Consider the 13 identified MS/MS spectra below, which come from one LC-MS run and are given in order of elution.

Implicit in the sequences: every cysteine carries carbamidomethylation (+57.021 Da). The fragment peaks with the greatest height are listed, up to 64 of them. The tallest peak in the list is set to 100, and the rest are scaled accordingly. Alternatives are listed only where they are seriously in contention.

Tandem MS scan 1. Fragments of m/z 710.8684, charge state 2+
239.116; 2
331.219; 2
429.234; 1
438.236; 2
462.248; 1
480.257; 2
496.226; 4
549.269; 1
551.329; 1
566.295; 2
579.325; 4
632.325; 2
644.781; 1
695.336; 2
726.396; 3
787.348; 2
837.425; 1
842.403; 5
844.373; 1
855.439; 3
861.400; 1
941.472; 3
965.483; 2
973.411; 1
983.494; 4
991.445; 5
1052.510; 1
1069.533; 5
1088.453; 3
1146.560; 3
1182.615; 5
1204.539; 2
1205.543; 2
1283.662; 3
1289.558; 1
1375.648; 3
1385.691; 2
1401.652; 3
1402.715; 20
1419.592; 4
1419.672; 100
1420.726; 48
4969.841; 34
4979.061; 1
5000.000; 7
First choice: HTLQVFEQYQK (99%)
Elemental formula: C65H97N17O19 | Mass error: +5.3 ppm | Bonds covered: 9 of 10 | Stretches of unproven order: Q10-K11
Fragment ions: b2 239.116 | y3 438.236 | b4-H2O 462.248 | b4 480.257 | y4-NH3 549.269 | a5 551.329 | y4 566.295 | b5 579.325 | y5 695.336 | b6 726.396 | b7-H2O 837.425 | y6 842.403 | b7 855.439 | y7 941.472 | b8-H2O 965.483 | b8 983.494 | y8-NH3 1052.510 | y8 1069.533 | b9 1146.560 | y9 1182.615 | y10 1283.662 | precursor 1420.726
Probably mixed in: TLVDEGGDWDRR (2+), giving y2 331.219 | b4 429.234 | y4 632.325 | b8 787.348 | y7 861.400 | b10 1088.453 | y10 1204.539

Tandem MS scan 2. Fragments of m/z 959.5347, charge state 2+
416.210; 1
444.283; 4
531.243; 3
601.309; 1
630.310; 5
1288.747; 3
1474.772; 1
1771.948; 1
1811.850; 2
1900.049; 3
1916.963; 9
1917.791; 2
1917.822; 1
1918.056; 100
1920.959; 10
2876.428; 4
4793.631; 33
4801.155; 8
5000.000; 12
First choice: SAKEDVPIKEYTIPLSK (90%)
Elemental formula: C87H144N20O28 | Mass error: +4.7 ppm | Bonds covered: 5 of 16 | Stretches of unproven order: S1-E4, P7-I13, P14-S16
Fragment ions: b4 416.210 | y4 444.283 | b5 531.243 | b6 630.310 | y11 1288.747 | b13 1474.772 | b16 1771.948 | precursor 1918.056

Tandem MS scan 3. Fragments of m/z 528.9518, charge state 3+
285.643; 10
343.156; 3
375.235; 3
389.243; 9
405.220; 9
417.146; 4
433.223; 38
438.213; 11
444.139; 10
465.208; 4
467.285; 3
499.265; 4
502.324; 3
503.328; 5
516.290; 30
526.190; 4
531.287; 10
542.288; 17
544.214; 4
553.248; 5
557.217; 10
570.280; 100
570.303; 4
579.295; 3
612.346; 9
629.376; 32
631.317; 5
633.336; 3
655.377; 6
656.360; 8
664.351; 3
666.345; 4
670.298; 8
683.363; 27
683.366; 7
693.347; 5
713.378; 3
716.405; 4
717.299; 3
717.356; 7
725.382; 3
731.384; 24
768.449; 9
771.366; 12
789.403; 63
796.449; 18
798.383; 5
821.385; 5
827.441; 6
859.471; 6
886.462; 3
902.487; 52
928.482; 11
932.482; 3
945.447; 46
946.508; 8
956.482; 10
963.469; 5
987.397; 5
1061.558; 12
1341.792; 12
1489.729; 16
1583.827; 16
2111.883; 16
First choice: RFEHILCLNLNR (99%)
Elemental formula: C69H113N23O18S | Mass error: -1.2 ppm | Bonds covered: 6 of 11 | Stretches of unproven order: R1-E3, N9-R12
Fragment ions: b4^2 285.643 | a3 405.220 | b3 433.223 | y4-NH3 499.265 | y4 516.290 | a4 542.288 | b4-NH3 553.248 | b4 570.280 | y5-NH3 612.346 | y5 629.376 | b5-NH3 666.345 | b5 683.363 | a6 768.449 | y6 789.403 | b6 796.449 | y7 902.487 | a7 928.482 | b7 956.482

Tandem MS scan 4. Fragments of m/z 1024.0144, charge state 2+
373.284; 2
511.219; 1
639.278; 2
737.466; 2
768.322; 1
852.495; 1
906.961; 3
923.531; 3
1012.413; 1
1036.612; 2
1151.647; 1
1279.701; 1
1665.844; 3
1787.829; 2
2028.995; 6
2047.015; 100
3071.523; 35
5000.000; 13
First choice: AYFEQEQDLADHQVLIK (90%)
Elemental formula: C92H139N23O30 | Mass error: +4.1 ppm | Bonds covered: 12 of 16 | Stretches of unproven order: A1-Y2, H12-V14, I16-K17
Fragment ions: y3 373.284 | b4 511.219 | b5 639.278 | y6 737.466 | b6 768.322 | y7 852.495 | y15^2 906.961 | y8 923.531 | y9 1036.612 | y10 1151.647 | y11 1279.701 | y14 1665.844 | b15 1787.829 | precursor 2047.015

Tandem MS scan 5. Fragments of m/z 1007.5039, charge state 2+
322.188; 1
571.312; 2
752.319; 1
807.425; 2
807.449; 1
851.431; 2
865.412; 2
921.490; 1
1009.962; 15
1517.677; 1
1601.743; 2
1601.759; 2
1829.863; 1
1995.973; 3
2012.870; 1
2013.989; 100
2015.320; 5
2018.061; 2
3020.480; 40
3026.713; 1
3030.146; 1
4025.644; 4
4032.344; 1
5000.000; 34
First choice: IAEVTGVHNLDIEADDFR (90%)
Elemental formula: C87H136N24O31 | Mass error: +6.4 ppm | Bonds covered: 8 of 17 | Stretches of unproven order: I1-A2, E3-V4, T5-G6, V7-H8, L10-D11, E13-D16, F17-R18
Fragment ions: y2 322.188 | b6 571.312 | y6 752.319 | b8 807.425 | y7 865.412 | b9 921.490 | y14 1601.759 | y16 1829.863 | precursor 2013.989

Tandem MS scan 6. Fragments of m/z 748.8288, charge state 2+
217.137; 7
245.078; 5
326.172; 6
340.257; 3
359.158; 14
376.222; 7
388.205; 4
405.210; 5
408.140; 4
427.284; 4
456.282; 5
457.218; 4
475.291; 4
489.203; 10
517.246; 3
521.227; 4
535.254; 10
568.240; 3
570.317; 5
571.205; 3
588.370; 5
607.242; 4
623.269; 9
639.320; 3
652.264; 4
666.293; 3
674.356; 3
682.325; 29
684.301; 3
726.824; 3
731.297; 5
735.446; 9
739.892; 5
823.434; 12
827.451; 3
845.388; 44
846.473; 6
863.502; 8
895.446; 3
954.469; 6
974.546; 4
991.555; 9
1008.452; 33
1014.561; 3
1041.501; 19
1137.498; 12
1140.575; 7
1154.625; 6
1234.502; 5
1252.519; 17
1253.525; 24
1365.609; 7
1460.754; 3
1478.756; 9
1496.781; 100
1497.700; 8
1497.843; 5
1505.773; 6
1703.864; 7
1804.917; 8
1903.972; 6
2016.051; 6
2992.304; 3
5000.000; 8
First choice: MLDEYYFEQMK (99%)
Elemental formula: C68H97N13O21S2 | Mass error: +4.5 ppm | Bonds covered: 7 of 10 | Stretches of unproven order: E8-K11
Fragment ions: a2 217.137 | y3-H2O 388.205 | internal DEY 408.140 | b4 489.203 | y4-H2O 517.246 | internal LDEY 521.227 | y4 535.254 | internal YFEQ 568.240 | internal DEYY 571.205 | b5 652.264 | y5 682.325 | y6 845.388 | y7 1008.452 | y8 1137.498 | y9-H2O 1234.502 | y9 1252.519 | y9 isotope 1253.525 | y10 1365.609

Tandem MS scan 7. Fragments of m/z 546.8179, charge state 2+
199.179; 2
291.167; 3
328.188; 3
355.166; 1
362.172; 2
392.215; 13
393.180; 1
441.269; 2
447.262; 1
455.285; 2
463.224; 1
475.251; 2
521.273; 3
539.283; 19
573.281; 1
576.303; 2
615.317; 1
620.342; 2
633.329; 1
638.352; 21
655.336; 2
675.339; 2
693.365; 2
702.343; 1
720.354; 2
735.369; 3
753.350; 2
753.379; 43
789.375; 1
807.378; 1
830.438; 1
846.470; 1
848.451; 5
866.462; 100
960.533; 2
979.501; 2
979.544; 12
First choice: LILDVFTGSK (99%)
Elemental formula: C51H85N11O15 | Mass error: -1.3 ppm | Bonds covered: 7 of 9 | Stretches of unproven order: G8-K10
Fragment ions: a2 199.179 | y3 291.167 | internal LDV 328.188 | internal DVF 362.172 | y4 392.215 | internal FTGS 393.180 | internal ILDV 441.269 | b4 455.285 | y5-H2O 521.273 | y5 539.283 | y6-H2O 620.342 | y6 638.352 | y7-H2O 735.369 | y7 753.379 | y8-H2O 848.451 | y8 866.462 | y9 979.544

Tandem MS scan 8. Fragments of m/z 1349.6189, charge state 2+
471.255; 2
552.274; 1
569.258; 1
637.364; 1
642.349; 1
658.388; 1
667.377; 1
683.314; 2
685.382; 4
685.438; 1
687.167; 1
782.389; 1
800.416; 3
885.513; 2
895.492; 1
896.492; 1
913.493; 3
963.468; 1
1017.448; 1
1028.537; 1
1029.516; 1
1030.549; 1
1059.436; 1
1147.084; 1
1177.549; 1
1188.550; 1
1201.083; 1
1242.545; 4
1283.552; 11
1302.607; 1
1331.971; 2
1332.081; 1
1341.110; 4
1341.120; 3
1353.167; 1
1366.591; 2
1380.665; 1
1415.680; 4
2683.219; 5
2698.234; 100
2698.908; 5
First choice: TIQQTLDIDCNLPQCNTMDYVR (99%)
Elemental formula: C111H180N32O40S3 | Mass error: +1.3 ppm | Bonds covered: 11 of 21 | Stretches of unproven order: T1-I2, T5-L6, P13-T17, D19-R22
Fragment ions: b4 471.255 | y4 552.274 | b6-H2O 667.377 | y5 683.314 | b6 685.382 | b7 800.416 | b8-H2O 895.492 | b8-H2O isotope 896.492 | b8 913.493 | b9 1028.537 | b10 1188.550 | y20^2 1242.545 | y10 1283.552 | b11 1302.607 | precursor-NH3^2 1341.110 | b12 1415.680

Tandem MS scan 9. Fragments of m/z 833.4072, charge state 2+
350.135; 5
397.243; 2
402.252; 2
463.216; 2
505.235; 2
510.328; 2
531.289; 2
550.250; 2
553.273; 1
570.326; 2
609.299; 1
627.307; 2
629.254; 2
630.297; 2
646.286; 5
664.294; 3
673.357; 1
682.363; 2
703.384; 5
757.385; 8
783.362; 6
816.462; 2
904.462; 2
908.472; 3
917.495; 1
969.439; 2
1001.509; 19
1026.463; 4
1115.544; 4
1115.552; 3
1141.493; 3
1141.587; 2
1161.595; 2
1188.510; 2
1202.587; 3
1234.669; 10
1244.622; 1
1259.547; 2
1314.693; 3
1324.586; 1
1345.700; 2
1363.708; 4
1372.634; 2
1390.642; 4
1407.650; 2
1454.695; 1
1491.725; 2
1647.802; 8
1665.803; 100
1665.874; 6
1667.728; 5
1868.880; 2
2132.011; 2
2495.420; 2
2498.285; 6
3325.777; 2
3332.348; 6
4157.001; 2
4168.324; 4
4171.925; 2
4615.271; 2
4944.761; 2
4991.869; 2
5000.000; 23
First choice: (ac)-MEEPTKSDIDAIFK (90%)
Elemental formula: C73H116N16O26S | Mass error: +1.9 ppm | Bonds covered: 6 of 13 | Stretches of unproven order: M1-E2, P4-K6, S7-D10, F13-K14
Fragment ions: y12-H2O^2 673.357 | y12^2 682.363 | y8 908.472 | b10 1188.510 | y11 1234.669 | b11 1259.547 | y12-H2O 1345.700 | y12 1363.708 | b12 1372.634 | precursor 1665.803

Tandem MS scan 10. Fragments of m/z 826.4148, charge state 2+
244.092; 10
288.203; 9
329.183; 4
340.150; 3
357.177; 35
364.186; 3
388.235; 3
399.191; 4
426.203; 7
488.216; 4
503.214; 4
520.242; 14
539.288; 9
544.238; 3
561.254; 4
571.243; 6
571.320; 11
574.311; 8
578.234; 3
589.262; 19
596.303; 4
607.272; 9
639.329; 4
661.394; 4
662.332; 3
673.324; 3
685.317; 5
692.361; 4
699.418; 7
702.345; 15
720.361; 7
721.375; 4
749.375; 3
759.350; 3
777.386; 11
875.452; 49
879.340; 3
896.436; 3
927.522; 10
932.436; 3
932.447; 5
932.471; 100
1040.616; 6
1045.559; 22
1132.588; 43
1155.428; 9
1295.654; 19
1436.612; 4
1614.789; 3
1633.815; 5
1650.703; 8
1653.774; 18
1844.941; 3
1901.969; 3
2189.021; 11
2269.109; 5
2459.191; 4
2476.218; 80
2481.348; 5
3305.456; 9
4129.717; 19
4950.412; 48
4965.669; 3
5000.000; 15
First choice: NELYSIGPGFWNVR (99%)
Elemental formula: C77H110N20O21 | Mass error: -0.2 ppm | Bonds covered: 9 of 13 | Stretches of unproven order: N1-E2, P8-G9, N12-R14
Fragment ions: b2 244.092 | a3 329.183 | b3-NH3 340.150 | b3 357.177 | internal LYS 364.186 | y3 388.235 | b4-NH3 503.214 | b4 520.242 | y4 574.311 | b5-H2O 589.262 | b5 607.272 | y11-H2O^2 639.329 | a6 692.361 | b6-H2O 702.345 | b6 720.361 | y5 721.375 | b7 777.386 | y7 875.452 | y8 932.471 | y9 1045.559 | y10 1132.588 | y11 1295.654

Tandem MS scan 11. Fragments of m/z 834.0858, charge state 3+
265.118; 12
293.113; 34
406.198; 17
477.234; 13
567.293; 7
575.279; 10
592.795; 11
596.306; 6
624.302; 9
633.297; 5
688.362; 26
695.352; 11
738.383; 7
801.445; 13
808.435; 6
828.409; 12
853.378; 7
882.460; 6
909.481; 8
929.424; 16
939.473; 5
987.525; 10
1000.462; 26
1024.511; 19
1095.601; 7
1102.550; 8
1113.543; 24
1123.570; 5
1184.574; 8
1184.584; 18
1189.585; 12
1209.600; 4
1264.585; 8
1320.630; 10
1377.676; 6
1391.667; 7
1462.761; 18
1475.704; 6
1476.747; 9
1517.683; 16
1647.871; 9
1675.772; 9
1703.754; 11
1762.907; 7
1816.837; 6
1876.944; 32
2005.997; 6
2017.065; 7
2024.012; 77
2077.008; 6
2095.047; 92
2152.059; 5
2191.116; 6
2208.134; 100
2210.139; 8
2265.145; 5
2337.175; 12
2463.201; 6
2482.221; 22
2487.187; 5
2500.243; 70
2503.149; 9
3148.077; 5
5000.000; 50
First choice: YEIAFNDGKPELVDTLQYAWK (99%)
Elemental formula: C117H170N26O35 | Mass error: +1.4 ppm | Bonds covered: 15 of 20 | Stretches of unproven order: G8-K9, P10-E11, Y18-K21
Fragment ions: a2 265.118 | b2 293.113 | b3 406.198 | b4 477.234 | y4 567.293 | a5 596.306 | b5 624.302 | y5 695.352 | y6 808.435 | precursor-NH3^3 828.409 | b7 853.378 | y7 909.481 | y8 1024.511 | y9 1123.570 | b11 1264.585 | b12 1377.676 | y12 1462.761 | b13 1476.747 | y14 1647.871 | b15-NH3 1675.772 | y15 1762.907 | y16 1876.944 | y17-H2O 2005.997 | y17 2024.012 | y18 2095.047 | y19-NH3 2191.116 | y19 2208.134 | y20 2337.175 | precursor 2500.243

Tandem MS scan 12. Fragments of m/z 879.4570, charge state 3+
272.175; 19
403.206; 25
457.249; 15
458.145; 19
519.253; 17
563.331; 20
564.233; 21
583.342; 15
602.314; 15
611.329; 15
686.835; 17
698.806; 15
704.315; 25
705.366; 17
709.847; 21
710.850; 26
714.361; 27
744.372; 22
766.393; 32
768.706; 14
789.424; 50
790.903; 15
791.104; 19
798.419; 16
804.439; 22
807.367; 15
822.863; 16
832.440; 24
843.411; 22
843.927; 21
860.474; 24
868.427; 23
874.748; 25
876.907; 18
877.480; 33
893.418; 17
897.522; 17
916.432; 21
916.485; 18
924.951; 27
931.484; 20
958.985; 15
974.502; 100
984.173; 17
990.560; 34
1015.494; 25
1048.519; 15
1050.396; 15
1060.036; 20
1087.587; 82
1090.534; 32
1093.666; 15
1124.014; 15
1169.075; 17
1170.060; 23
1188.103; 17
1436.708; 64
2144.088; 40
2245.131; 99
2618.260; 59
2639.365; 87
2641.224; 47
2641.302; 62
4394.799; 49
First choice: DLHNISQLDLADTIINAPEVAFAR (90%)
Elemental formula: C116H186N32O38 | Mass error: -4.3 ppm | Bonds covered: 6 of 23 | Stretches of unproven order: D1-T13, P18-E19, V20-R24
Fragment ions: y5 563.331 | b11-NH3^2 602.314 | b13-H2O^2 709.847 | b14-H2O^2 766.393 | y7 789.424 | y8 860.474 | y9 974.502 | y10 1087.587 | b13 1436.708

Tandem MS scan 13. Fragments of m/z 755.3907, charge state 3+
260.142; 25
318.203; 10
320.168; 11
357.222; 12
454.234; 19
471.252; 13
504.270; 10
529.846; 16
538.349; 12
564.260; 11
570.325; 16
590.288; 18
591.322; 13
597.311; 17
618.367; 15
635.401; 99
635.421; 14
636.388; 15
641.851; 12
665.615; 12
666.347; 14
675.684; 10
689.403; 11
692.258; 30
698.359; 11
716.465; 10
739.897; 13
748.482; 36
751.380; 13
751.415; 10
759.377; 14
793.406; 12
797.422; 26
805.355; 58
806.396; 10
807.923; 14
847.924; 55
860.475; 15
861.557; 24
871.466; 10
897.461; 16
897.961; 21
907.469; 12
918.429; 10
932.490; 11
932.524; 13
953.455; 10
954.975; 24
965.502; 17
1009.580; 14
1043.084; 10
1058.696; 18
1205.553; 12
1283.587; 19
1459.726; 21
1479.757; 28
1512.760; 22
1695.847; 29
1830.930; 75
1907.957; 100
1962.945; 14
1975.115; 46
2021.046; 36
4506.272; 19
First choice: SGVINVSEFVDAWLKDESIR (90%)
Elemental formula: C101H158N26O33 | Mass error: +0.8 ppm | Bonds covered: 8 of 19 | Stretches of unproven order: S1-V3, S7-E8, V10-W13, L14-D16, E17-R20
Fragment ions: y3-H2O 357.222 | b5-NH3 454.234 | b5 471.252 | y4 504.270 | b6 570.325 | y11^2 666.347 | y12^2 739.897 | y14^2 847.924 | y7 860.475 | y15^2 897.461 | y15^2 isotope 897.961 | y16 1907.957 | y17 2021.046

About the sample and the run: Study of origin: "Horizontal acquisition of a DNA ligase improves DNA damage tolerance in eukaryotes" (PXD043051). Source organism: Adineta vaga. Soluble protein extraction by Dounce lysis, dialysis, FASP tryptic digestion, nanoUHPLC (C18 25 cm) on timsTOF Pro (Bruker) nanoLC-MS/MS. The sample: material: whole animal soluble protein extract. The peptides result from digestion with trypsin. The peptides were measured on timsTOF Pro.